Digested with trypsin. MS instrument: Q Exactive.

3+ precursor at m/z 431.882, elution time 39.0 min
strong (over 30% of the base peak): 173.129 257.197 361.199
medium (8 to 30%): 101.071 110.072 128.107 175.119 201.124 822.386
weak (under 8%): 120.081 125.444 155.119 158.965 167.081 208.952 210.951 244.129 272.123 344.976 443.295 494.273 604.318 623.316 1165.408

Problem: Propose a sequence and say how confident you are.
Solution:
#1 TVDGVSMKDWR, 0.99

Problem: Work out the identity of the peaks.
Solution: 175.119 [y1], 361.199 [y2], 604.318 [y4], 822.386 [y6], 201.124 [b2], 173.129 [a2], 244.129 [KD internal], 272.123 [VDG internal]

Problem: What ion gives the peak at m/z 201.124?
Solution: m/z 201.124 = b2; the first 2 residues (TV), charge 1+.

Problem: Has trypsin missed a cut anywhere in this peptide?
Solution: Yes, 1: after K8.